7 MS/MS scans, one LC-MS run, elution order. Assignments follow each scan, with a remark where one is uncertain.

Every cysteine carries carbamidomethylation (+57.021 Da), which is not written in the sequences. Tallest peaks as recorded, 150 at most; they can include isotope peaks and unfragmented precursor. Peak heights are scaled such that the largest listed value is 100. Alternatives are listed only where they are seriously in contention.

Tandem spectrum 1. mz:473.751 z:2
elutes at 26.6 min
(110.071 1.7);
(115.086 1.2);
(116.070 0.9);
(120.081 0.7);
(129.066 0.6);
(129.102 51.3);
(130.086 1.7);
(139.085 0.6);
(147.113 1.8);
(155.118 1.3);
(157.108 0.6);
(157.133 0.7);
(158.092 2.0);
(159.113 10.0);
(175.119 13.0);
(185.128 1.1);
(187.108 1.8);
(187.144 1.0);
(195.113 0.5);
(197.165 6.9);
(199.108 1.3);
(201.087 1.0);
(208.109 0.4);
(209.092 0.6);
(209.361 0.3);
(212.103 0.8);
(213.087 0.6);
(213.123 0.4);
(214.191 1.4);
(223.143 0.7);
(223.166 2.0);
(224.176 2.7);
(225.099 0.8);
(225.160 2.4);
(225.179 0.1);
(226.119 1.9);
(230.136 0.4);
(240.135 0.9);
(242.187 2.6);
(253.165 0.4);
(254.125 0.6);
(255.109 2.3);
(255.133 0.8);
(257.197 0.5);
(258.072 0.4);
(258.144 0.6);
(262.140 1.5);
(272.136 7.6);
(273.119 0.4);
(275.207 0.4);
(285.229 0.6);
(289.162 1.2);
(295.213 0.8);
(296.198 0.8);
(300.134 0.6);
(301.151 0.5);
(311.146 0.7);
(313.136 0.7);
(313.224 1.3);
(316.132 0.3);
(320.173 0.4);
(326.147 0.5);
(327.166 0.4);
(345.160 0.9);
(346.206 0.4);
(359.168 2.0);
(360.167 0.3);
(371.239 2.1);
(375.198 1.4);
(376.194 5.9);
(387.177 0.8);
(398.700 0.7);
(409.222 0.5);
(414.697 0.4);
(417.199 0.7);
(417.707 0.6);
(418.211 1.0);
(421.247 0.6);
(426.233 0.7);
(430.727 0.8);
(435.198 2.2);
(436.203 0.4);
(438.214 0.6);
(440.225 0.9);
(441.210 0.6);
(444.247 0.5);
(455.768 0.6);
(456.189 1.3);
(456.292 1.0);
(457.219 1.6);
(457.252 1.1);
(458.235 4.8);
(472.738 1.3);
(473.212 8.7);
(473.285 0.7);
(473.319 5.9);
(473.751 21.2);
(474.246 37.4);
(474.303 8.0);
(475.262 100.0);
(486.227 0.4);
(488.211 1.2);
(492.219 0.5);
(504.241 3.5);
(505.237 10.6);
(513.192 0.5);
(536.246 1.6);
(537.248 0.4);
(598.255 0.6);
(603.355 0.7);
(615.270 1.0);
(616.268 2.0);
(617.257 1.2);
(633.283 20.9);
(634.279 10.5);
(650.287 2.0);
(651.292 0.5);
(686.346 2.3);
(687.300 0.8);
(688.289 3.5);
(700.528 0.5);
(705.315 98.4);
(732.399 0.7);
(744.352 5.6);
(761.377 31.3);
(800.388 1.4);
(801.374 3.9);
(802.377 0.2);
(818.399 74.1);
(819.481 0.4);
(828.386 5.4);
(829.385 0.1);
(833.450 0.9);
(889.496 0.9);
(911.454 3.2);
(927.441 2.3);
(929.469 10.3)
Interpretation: KLAEESNR 99%
Chemical formula: C38H67N13O15
Theoretical neutral mass: 945.4880 Da
Share of listed intensity explained: 40%
Ion assignments:
mz,ion
157.108,y1-H2O+
157.133,int(LA-CO)
158.092,y1-NH3+
175.119,y1+
185.128,int(LA)
201.087,int(AE)
213.123,b4-NH3++
214.191,a2+
224.176,b2-H2O+
225.160,b2-NH3+
225.179,b2-H2O+ isotope
242.187,b2+
272.136,y2-NH3+
285.229,a3+
289.162,y2+
295.213,b3-H2O+
296.198,b3-NH3+
313.224,b3+
359.168,y3-NH3+
376.194,y3+
473.751,parent++
488.211,y4-NH3+
505.237,y4+
616.268,y5-H2O+
617.257,y5-NH3+
687.300,y6-H2O+
688.289,y6-NH3+
705.315,y6+
800.388,y7-H2O+
801.374,y7-NH3+
802.377,y7-NH3+ isotope
818.399,y7+

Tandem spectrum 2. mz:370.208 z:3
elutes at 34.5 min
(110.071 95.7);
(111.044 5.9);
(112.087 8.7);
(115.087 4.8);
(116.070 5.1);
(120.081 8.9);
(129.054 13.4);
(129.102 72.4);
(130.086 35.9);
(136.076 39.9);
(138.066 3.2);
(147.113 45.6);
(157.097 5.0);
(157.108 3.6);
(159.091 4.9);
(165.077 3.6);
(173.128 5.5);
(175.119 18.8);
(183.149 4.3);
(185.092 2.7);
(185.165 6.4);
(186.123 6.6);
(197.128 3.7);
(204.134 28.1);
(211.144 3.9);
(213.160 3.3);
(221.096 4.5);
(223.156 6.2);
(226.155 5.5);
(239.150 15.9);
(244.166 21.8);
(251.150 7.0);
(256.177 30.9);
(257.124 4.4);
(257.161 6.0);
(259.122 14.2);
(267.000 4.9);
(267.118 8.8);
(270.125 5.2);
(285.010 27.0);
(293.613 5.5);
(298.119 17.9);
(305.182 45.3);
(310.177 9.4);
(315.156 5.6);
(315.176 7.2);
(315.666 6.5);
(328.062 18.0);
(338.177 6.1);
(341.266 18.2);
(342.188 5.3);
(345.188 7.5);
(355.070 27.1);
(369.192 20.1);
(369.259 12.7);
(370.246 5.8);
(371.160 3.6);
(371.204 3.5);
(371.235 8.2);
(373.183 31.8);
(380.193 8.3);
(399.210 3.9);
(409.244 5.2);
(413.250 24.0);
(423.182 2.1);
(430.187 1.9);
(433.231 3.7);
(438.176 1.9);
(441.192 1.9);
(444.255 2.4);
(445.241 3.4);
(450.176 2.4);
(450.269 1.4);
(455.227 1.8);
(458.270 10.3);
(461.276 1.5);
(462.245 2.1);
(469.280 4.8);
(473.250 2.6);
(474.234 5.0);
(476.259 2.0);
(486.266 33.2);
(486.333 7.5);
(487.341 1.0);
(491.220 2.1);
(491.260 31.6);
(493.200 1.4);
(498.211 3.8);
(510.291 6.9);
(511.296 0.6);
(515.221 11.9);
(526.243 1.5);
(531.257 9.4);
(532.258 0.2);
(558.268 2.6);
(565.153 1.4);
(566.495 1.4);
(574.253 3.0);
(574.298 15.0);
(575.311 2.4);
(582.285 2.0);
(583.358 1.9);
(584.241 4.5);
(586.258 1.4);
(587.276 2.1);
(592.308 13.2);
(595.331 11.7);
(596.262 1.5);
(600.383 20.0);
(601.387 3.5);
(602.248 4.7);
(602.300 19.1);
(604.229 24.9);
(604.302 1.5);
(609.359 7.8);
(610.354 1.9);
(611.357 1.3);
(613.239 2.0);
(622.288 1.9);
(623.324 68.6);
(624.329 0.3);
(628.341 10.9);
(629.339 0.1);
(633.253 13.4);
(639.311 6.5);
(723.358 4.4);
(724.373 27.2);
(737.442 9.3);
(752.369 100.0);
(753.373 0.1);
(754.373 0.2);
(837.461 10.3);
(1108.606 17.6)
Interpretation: RSEIHEIPK 85%
Chemical formula: C48H81N15O15
Theoretical neutral mass: 1107.6037 Da
Share of listed intensity explained: 41%
Ion assignments:
mz,ion
110.071,imm H
112.087,imm R-NH3
129.102,y1-H2O+
130.086,y1-NH3+
147.113,y1+
226.155,y2-H2O+
244.166,y2+
345.188,a3+
373.183,b3+
380.193,int(EIH)
433.231,b7++
458.270,a4+
486.266,b4+
595.331,a5+
623.324,b5+
624.329,b5+ isotope
724.373,a6+
752.369,b6+
753.373,b6+ isotope
1108.606,parent+

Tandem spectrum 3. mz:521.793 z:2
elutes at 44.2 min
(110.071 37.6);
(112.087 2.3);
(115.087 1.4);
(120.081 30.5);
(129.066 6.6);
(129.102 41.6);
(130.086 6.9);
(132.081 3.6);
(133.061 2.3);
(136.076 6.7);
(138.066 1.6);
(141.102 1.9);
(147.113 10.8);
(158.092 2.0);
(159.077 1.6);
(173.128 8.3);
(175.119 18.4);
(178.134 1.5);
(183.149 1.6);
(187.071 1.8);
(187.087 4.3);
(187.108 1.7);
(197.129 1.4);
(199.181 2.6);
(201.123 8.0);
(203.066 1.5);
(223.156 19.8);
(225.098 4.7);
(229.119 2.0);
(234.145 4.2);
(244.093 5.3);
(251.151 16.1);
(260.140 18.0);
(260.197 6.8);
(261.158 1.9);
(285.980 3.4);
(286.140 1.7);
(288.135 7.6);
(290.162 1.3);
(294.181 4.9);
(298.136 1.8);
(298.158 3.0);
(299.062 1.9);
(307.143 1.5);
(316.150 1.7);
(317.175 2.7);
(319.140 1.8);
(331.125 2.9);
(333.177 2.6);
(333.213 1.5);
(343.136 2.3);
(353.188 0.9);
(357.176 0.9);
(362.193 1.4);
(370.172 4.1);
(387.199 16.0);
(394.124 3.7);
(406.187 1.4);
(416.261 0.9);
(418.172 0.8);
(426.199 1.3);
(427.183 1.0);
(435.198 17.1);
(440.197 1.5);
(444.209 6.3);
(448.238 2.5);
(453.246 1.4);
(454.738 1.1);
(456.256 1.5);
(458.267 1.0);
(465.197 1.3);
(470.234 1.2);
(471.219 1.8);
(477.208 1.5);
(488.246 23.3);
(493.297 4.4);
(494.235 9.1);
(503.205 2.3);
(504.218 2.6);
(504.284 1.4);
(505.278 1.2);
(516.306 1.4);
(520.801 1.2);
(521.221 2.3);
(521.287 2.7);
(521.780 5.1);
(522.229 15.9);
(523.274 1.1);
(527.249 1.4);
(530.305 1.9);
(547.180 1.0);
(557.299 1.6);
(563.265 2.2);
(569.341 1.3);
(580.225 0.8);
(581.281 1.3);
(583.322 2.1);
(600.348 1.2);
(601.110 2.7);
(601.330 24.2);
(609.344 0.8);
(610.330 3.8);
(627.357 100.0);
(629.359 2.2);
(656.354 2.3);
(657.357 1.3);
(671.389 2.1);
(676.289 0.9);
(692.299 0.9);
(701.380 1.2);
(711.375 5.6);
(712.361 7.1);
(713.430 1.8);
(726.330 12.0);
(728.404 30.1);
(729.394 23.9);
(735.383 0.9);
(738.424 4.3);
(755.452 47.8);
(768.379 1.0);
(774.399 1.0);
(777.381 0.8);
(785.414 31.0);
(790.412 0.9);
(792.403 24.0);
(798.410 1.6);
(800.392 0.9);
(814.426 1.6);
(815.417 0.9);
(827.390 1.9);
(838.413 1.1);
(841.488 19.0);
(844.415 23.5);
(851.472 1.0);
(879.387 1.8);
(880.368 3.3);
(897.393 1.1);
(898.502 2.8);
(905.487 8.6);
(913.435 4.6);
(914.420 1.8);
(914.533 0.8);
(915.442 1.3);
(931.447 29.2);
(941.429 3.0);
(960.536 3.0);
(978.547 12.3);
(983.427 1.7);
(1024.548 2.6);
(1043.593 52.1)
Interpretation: TWKPNLQR 60%
Ion assignments:
mz,ion
112.087,imm R-NH3
158.092,y1-NH3+
175.119,y1+
260.140,a2+
288.135,b2+
362.193,b6-NH3++
416.261,y3+
453.246,int(PNLQ)
530.305,y4+
610.330,y5-NH3+
627.357,y5+
738.424,y6-NH3+
755.452,y6+
Probably mixed in: LSDQLTPDR (2+), giving b2+ 201.123, b3+ 316.150, y3+ 387.199, b4+ 444.209, y4+ 488.246, y5+ 601.330, y6+ 729.394, y7+ 844.415, y8+ 931.447

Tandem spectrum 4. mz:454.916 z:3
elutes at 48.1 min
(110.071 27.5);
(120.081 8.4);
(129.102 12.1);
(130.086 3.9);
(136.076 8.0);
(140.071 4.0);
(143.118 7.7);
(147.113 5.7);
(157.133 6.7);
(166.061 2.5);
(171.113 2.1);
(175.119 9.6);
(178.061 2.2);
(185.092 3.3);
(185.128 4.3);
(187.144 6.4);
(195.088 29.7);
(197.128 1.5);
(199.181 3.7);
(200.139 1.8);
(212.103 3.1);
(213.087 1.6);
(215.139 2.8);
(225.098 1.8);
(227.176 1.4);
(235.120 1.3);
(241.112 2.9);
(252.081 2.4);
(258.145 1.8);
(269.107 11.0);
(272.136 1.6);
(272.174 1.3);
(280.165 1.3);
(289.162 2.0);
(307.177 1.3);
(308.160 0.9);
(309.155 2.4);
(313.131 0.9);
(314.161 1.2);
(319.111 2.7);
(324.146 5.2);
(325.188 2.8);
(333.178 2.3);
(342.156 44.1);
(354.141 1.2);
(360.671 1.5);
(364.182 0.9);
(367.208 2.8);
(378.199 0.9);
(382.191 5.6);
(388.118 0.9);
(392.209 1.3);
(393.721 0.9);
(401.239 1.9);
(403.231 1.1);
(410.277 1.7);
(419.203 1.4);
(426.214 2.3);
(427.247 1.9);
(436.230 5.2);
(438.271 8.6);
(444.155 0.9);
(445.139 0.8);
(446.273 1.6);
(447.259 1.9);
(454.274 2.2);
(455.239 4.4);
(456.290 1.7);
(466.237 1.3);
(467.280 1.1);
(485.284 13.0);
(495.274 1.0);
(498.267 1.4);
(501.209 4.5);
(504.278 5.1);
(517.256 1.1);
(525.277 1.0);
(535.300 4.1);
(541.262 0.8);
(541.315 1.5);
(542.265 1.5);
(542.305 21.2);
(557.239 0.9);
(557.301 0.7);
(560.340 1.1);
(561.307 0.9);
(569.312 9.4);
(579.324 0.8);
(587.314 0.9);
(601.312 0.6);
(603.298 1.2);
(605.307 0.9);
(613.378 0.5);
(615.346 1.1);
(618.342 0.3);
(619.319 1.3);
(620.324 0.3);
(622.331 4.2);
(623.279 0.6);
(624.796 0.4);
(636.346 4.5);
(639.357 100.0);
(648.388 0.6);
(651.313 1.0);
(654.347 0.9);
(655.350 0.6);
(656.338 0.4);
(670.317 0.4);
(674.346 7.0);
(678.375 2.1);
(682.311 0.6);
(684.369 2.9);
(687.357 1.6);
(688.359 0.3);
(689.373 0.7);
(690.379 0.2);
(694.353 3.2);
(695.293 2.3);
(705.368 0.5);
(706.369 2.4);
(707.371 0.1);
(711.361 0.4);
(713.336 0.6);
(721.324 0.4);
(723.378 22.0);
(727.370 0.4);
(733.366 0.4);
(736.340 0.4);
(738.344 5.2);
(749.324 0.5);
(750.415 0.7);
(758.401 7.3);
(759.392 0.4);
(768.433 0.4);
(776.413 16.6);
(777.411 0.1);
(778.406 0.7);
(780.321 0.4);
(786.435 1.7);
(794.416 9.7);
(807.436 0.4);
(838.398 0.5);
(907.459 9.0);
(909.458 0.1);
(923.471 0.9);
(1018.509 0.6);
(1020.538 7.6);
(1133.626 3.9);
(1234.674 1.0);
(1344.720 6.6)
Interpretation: QTLIMHPGPVNR 99%
Chemical formula: C59H99N19O16S
Theoretical neutral mass: 1361.7238 Da
Share of listed intensity explained: 46%
Ion assignments:
mz,ion
110.071,imm H
175.119,y1+
187.144,int(TL-CO)
197.128,int(PV)
199.181,int(LI-CO)
212.103,b2-H2O+
213.087,b2-NH3+
215.139,int(TL)
227.176,int(LI)
235.120,int(HP)
241.112,int(MH-CO)
269.107,int(MH)
272.136,y2-NH3+
289.162,y2+
325.188,b3-H2O+
382.191,int(IMH)
438.271,b4-H2O+
485.284,y4+
495.274,int(LIMH)
525.277,y5-NH3+
542.305,y5+
569.312,b5-H2O+
622.331,y6-NH3+
639.357,y6+
706.369,b6-H2O+
707.371,b6-H2O+ isotope
759.392,y7-NH3+
776.413,y7+
777.411,y7+ isotope
907.459,y8+
1020.538,y9+
1133.626,y10+
1234.674,y11+

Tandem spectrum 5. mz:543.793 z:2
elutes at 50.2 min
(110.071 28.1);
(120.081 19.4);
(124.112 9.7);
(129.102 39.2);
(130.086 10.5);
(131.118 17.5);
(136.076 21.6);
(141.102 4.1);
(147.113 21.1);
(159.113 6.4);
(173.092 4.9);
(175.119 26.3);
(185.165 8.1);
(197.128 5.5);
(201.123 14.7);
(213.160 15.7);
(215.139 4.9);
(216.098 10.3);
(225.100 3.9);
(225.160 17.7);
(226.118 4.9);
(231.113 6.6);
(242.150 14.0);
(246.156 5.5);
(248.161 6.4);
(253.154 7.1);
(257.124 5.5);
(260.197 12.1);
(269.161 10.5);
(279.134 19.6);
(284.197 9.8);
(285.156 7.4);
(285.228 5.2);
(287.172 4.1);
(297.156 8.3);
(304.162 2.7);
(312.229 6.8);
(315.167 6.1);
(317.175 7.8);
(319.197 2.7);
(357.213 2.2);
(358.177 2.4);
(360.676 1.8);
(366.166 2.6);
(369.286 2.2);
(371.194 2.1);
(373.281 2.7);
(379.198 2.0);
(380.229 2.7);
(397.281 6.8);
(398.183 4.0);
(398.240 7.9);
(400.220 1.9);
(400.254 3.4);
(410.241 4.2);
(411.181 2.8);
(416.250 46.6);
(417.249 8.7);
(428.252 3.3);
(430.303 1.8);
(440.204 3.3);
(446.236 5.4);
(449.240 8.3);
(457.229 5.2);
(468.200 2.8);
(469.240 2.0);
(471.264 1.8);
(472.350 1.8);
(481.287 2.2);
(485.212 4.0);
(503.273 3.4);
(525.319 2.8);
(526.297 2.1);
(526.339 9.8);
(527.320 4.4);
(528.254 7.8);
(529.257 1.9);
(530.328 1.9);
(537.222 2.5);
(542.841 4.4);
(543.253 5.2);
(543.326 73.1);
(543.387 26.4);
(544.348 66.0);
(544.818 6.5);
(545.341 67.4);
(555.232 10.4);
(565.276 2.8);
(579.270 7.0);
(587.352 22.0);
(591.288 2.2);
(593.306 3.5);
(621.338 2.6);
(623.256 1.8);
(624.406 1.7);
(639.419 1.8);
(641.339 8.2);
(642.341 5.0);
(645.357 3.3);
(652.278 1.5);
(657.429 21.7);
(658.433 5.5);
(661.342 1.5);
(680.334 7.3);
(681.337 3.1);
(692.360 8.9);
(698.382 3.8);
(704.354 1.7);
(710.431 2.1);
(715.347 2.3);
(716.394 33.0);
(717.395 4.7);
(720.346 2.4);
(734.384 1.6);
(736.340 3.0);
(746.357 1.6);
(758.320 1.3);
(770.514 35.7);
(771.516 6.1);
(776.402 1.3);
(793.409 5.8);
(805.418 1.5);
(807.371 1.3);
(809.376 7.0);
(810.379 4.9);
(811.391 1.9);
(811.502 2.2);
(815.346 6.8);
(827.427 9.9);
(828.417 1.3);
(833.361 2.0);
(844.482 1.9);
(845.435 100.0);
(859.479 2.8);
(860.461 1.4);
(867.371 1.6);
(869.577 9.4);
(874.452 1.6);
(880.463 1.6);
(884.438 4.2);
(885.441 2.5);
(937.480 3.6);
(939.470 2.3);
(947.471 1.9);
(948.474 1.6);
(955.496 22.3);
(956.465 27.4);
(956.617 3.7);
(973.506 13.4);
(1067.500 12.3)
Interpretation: LQEEGILER 95%
Chemical formula: C46H79N13O17
Theoretical neutral mass: 1085.5717 Da
Share of listed intensity explained: 19%
Ion assignments:
mz,ion
175.119,y1+
242.150,b2+
284.197,int(GIL)
304.162,y2+
371.194,b3+
400.220,y3-NH3+
530.328,y4+
587.352,y5+
698.382,y6-H2O+
716.394,y6+
717.395,y6+ isotope
827.427,y7-H2O+
828.417,y7-NH3+
845.435,y7+
956.465,y8-NH3+

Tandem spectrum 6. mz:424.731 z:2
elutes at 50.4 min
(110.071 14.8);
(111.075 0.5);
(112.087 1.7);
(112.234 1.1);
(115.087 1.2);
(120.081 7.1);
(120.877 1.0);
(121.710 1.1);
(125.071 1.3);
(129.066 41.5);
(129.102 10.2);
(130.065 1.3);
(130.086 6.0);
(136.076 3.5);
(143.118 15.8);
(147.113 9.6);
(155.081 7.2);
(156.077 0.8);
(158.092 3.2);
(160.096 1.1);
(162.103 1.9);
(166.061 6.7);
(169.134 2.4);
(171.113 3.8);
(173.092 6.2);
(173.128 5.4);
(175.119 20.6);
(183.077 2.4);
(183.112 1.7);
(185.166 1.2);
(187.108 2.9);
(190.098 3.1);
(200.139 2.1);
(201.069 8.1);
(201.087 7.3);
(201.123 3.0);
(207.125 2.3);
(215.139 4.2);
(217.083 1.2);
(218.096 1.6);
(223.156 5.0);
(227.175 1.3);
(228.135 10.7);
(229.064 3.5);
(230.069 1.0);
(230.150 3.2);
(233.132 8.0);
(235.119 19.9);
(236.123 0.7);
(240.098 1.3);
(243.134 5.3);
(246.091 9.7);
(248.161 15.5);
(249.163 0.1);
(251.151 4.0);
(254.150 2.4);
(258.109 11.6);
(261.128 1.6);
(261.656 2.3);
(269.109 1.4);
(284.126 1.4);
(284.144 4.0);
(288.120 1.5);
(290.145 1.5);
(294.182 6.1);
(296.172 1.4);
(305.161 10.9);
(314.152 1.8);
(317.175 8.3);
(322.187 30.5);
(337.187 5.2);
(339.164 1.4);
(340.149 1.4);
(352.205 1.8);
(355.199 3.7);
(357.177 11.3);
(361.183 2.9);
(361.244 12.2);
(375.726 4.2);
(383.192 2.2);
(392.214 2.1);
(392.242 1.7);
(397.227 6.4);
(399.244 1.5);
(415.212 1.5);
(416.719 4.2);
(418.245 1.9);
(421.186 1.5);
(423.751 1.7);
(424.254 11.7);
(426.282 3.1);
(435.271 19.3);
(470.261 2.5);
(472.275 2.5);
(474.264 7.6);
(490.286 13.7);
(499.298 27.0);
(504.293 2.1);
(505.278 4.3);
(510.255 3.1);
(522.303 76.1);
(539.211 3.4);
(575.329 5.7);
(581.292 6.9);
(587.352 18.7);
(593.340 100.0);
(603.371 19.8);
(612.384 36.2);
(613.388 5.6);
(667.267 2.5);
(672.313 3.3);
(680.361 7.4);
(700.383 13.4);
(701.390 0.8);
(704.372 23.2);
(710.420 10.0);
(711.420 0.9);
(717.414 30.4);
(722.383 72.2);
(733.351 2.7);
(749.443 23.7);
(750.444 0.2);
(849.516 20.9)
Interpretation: MNLEITK 90%
Chemical formula: C36H65N9O12S
Theoretical neutral mass: 847.4473 Da
Share of listed intensity explained: 15%
Ion assignments:
mz,ion
129.102,y1-H2O+
130.086,y1-NH3+
147.113,y1+
218.096,a2+
229.064,b2-NH3+
230.069,b2-NH3+ isotope
230.150,y2-H2O+
246.091,b2+
248.161,y2+
249.163,y2+ isotope
361.244,y3+
472.275,y4-H2O+
490.286,y4+
603.371,y5+
700.383,y6-NH3+
701.390,y6-NH3+ isotope
717.414,y6+

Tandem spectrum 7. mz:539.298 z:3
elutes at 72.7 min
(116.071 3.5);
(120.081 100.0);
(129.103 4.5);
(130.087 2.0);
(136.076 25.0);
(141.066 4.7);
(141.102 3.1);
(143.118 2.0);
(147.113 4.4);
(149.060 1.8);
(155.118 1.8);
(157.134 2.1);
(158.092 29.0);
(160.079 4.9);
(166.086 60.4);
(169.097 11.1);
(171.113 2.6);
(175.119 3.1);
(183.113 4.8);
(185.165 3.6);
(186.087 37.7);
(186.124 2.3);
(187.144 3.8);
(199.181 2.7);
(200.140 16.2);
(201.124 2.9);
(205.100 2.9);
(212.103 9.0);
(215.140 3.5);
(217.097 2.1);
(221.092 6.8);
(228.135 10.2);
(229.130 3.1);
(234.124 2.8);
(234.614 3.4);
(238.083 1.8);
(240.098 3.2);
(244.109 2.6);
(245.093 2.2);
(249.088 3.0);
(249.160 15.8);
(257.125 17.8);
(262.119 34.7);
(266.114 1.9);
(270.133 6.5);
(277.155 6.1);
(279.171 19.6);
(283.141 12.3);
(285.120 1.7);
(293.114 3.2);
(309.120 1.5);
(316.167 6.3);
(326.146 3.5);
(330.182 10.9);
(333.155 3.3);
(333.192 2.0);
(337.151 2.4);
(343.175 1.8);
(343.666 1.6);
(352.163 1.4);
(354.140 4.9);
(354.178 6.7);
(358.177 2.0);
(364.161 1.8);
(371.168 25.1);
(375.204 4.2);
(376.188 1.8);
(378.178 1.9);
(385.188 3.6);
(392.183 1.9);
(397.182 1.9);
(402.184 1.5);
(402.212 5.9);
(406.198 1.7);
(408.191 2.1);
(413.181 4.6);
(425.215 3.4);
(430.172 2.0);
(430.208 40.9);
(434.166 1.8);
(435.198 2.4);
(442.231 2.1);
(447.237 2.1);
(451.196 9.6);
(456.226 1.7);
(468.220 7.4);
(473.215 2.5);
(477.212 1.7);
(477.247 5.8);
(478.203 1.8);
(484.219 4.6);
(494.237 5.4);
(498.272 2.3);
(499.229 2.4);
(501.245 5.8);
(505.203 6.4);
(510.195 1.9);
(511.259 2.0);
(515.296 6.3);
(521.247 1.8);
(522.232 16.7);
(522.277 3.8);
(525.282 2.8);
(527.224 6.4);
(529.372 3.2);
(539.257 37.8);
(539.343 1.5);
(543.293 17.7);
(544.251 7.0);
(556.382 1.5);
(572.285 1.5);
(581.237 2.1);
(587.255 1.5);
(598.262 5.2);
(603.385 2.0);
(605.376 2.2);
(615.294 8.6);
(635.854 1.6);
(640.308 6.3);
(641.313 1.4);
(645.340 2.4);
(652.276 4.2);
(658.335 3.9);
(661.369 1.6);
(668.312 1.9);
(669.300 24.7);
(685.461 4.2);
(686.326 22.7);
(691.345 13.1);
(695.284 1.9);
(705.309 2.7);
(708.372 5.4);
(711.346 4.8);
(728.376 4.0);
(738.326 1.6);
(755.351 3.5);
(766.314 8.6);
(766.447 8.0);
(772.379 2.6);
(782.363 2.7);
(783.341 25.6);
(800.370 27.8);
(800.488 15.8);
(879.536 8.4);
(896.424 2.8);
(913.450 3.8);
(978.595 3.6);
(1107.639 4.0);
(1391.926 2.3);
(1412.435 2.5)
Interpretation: MTLYEVLYNTLKK 40%
Ion assignments:
mz,ion
129.103,y1-H2O+
130.087,y1-NH3+
136.076,imm Y
147.113,y1+
205.100,a2+
603.385,y5+
635.854,y10++
766.447,y6+
879.536,y7+
978.595,y8+
1107.639,y9+

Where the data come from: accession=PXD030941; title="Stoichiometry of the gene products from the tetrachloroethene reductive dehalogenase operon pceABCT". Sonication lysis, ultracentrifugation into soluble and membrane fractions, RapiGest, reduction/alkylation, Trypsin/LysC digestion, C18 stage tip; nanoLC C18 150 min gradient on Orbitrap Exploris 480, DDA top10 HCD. Enzymatic digestion was performed using trypsin. The experiment used Orbitrap Exploris 480 as its mass spectrometer.